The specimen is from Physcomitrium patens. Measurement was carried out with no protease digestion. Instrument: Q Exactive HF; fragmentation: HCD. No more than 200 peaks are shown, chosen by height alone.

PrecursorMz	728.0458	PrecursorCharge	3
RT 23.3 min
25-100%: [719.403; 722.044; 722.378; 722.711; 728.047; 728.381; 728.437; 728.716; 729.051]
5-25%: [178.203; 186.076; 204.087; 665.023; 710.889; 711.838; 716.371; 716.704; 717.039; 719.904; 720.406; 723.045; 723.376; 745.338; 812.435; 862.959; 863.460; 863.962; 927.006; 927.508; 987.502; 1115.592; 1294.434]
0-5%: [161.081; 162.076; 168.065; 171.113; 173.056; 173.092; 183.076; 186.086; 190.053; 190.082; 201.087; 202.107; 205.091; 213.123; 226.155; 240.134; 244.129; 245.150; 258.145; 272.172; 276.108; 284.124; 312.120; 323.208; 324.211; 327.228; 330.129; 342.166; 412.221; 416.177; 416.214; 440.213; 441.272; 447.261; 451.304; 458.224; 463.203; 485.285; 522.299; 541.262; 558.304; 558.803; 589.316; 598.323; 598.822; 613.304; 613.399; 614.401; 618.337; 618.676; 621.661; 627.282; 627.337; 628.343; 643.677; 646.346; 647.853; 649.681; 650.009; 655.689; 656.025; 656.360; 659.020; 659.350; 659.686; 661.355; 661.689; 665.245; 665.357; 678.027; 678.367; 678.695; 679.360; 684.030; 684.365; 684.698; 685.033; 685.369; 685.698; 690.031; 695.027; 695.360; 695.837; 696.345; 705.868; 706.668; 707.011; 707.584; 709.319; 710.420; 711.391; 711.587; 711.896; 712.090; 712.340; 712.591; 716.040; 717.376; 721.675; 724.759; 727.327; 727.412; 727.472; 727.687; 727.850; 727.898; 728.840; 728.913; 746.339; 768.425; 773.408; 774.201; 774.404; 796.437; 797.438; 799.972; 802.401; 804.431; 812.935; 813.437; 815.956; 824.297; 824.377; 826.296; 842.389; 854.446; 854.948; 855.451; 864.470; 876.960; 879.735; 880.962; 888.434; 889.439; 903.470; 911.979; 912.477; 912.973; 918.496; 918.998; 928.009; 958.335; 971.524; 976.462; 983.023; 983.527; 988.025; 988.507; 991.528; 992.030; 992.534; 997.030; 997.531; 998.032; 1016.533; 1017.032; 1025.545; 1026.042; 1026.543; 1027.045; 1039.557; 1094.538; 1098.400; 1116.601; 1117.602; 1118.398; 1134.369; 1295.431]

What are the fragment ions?
171.113 is int GL | 173.056 is y(2)-NH3 | 173.092 is a(2) | 183.076 is b(2)-H2O | 190.082 is y(2) | 201.087 is b(2) | 226.155 is int PK | 240.134 is int EK-H2O | 258.145 is int EK | 284.124 is int GEP | 312.120 is b(3)-H2O | 323.208 is int PPK | 324.211 is int PPK M+1 | 330.129 is b(3) | 416.214 is int EKTG | 440.213 is b(4)-H2O | 451.304 is int PPKK | 458.224 is b(4) | 541.262 is b(5)-H2O | 558.304 is y(10)(2+) | 558.803 is y(10)(2+) M+1 | 589.316 is b(11)-H2O(2+) | 598.323 is b(11)(2+) | 598.822 is b(11)(2+) M+1 | 618.337 is y(17)(3+) | 618.676 is y(17)(3+) M+1 | 647.853 is b(12)(2+) | 661.355 is y(18)(3+) | 685.033 is y(19)(3+) | 685.369 is y(19)(3+) M+1 | 685.698 is y(19)(3+) M+2 | 710.889 is y(13)-NH3(2+) | 711.391 is y(13)-NH3(2+) M+1 | 711.896 is y(13)-NH3(2+) M+2 | 719.403 is y(13)(2+) | 719.904 is y(13)(2+) M+1 | 720.406 is y(13)(2+) M+2 | 722.044 is parent-H2O(3+) | 722.378 is parent-NH3(3+) | 722.711 is parent-NH3(3+) M+1 | 723.045 is parent-NH3(3+) M+2 | 723.376 is parent-NH3(3+) M+3 | 728.047 is parent(3+) | 728.381 is parent(3+) M+1 | 728.716 is parent(3+) M+2 | 729.051 is parent(3+) M+3 | 745.338 is b(7) | 746.339 is b(7) M+1 | 773.408 is y(7) | 812.435 is y(15)(2+) | 812.935 is y(15)(2+) M+1 | 813.437 is y(15)(2+) M+2 | 824.377 is b(8)-H2O | 842.389 is b(8) | 854.446 is y(16)-NH3(2+) | 854.948 is y(16)-NH3(2+) M+1 | 855.451 is y(16)-NH3(2+) M+2 | 862.959 is y(16)(2+) | 863.460 is y(16)(2+) M+1 | 863.962 is y(16)(2+) M+2 | 864.470 is y(16)(2+) M+3 | 888.434 is y(8) | 889.439 is y(8) M+1 | 903.470 is b(16)-NH3(2+) | 911.979 is b(16)(2+) | 912.477 is b(16)(2+) M+1 | 912.973 is b(16)(2+) M+2 | 918.496 is y(17)-NH3(2+) | 918.998 is y(17)-NH3(2+) M+1 | 927.006 is y(17)(2+) | 927.508 is y(17)(2+) M+1 | 928.009 is y(17)(2+) M+2 | 983.023 is y(18)-NH3(2+) | 983.527 is y(18)-NH3(2+) M+1 | 987.502 is y(9) | 988.025 is b(18)-H2O(2+) | 988.507 is y(9) M+1 | 991.528 is y(18)(2+) | 992.030 is y(18)(2+) M+1 | 992.534 is y(18)(2+) M+2 | 997.030 is b(18)(2+) | 997.531 is b(18)(2+) M+1 | 998.032 is b(18)(2+) M+2 | 1016.533 is b(19)-H2O(2+) | 1017.032 is b(19)-H2O(2+) M+1 | 1025.545 is b(19)(2+) | 1026.042 is b(19)(2+) M+1 | 1026.543 is b(19)(2+) M+2 | 1027.045 is b(19)(2+) M+3 | 1115.592 is y(10) | 1116.601 is y(10) M+1 | 1117.602 is y(10) M+2

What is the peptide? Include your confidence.
- EAEKTGEPPKKVDRWAGLGN, 99%